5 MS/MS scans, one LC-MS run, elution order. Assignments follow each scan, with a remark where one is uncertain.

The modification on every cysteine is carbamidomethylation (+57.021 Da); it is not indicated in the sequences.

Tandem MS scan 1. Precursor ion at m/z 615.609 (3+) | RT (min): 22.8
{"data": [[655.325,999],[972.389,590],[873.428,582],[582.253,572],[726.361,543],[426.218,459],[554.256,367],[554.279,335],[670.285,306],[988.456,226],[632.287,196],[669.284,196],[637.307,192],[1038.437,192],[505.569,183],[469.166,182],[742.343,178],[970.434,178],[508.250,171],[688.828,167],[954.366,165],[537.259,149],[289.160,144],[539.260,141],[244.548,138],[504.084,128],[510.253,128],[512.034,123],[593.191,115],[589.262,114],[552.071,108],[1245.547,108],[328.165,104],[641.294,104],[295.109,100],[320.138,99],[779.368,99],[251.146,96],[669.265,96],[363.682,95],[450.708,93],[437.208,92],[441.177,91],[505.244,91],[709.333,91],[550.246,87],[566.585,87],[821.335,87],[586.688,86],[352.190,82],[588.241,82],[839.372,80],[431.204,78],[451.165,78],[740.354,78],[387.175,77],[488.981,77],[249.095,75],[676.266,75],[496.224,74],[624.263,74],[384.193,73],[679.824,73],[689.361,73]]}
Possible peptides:
#1 DDTHLSSTDFATQHNR [0.99]
Peaks accounted for: 289.160 (y2+ +NR) | 426.218 (y3+ +H) | 554.279 (y4+ +Q) | 655.325 (y5+ +T) | 328.165 (y5++) | 726.361 (y6+ +A) | 363.682 (y6++) | 873.428 (y7+ +F) | 988.456 (y8+ +D) | 632.287 (y11++ +SST) | 688.828 (y12++ +L) | 505.244 (y13+++ +H) | 469.166 (b4+) | 582.253 (b5+ +L) | 669.284 (b6+ +S) | 972.389 (b9+ +STD) | 709.333 (y6-NH3+) | 1245.547 (y11-H2O+) | 679.824 (y12-H2O++) | 554.256 (a5+)

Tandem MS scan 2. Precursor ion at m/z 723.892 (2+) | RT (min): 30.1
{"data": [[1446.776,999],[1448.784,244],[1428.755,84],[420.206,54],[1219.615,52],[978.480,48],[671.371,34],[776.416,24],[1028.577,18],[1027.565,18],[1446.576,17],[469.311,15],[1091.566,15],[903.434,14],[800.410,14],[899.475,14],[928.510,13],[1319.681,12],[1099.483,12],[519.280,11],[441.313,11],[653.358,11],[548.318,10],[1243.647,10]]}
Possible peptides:
#1 KVGALSDSGLVSEGK [0.99]
Peaks accounted for: 420.206 (y4+) | 519.280 (y5+ +V) | 776.416 (y8+ +SGL) | 978.480 (y10+ +SD) | 1091.566 (y11+ +L) | 1219.615 (y13+ +GA) | 469.311 (b5+) | 671.371 (b7+ +SD) | 928.510 (b10+ +SGL) | 1027.565 (b11+ +V) | 1243.647 (b13+ +SE) | 653.358 (b7-H2O+) | 1446.776 (p+) | 1028.577 (b11+ 13C)

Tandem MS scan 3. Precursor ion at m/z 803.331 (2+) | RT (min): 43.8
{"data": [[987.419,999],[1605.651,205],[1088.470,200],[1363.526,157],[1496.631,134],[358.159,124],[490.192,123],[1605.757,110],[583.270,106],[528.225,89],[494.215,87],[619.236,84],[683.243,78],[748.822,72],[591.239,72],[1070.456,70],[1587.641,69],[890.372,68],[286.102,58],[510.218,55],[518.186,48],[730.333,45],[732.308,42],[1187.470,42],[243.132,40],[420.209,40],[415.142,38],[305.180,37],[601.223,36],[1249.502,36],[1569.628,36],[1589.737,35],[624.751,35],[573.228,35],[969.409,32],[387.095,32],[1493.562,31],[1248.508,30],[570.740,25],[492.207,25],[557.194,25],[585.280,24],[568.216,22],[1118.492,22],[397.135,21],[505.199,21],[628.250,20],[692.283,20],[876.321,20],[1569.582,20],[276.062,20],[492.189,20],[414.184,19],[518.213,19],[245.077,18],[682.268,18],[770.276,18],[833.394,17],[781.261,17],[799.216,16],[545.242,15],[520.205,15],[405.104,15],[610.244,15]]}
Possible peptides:
#1 LEDCTPCFYDSAK [0.99]
Peaks accounted for: 305.180 (y3+ +SAK) | 420.209 (y4+ +D) | 583.270 (y5+ +Y) | 730.333 (y6+ +F) | 890.372 (y7+ +C) | 987.419 (y8+ +P) | 494.215 (y8++) | 1088.470 (y9+ +T) | 1248.508 (y10+ +C) | 624.751 (y10++) | 1363.526 (y11+ +D) | 682.268 (y11++) | 243.132 (b2+ +LE) | 358.159 (b3+ +D) | 518.186 (b4+ +C) | 619.236 (b5+ +T) | 876.321 (b7+ +PC) | 969.409 (y8-H2O+) | 1070.456 (y9-H2O+) | 601.223 (b5-H2O+) | 490.192 (a4+) | 591.239 (a5+) | 1605.651 (p+) | 245.077 (int. ED) | 276.062 (int. DC) | 387.095 (int. EDC-H2O) | 405.104 (int. EDC) | 683.243 (int. PCFYD) | 770.276 (int. PCFYDS) | 1249.502 (y10+ 13C)

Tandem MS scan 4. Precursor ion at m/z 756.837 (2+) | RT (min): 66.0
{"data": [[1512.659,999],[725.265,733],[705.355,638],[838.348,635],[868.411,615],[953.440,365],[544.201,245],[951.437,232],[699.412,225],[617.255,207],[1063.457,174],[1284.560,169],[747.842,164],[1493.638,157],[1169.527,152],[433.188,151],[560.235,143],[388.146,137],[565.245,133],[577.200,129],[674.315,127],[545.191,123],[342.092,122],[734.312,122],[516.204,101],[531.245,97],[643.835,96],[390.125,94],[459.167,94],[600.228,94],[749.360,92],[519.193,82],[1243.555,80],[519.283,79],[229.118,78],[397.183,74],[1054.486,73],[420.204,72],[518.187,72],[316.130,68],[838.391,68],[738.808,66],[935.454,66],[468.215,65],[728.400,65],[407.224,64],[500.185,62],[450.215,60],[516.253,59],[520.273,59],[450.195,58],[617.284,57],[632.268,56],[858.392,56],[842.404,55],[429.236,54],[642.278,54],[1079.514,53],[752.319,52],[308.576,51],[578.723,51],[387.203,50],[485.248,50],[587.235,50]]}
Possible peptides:
#1 VEDDWYWVDGTK [0.99]
Peaks accounted for: 420.204 (y4+) | 519.283 (y5+ +V) | 705.355 (y6+ +W) | 868.411 (y7+ +Y) | 1054.486 (y8+ +W) | 1169.527 (y9+ +D) | 1284.560 (y10+ +D) | 229.118 (b2+ +VE) | 459.167 (b4+ +DD) | 747.842 (p-H2O++) | 1512.659 (p+)

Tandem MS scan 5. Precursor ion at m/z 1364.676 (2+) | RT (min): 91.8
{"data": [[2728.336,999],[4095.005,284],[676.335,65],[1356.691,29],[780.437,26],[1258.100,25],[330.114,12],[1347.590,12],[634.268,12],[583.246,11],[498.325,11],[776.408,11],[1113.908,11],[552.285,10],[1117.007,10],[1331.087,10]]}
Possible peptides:
#1 TLLAVGGWNFGTQQFTTMVSTQANR [0.60]
#2 none of these [0.40]
Peaks accounted for: 676.335 (y6+) | 498.325 (b5+) | 780.437 (b8-H2O+) | 2728.336 (p+)

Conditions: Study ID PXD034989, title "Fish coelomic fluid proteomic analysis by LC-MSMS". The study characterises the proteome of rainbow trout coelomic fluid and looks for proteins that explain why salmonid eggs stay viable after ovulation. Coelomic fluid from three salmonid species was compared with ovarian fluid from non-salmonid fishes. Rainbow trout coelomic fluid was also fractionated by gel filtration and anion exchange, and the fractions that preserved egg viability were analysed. Enzyme used for proteolysis: trypsin. For these measurements the instrument was timsTOF Pro.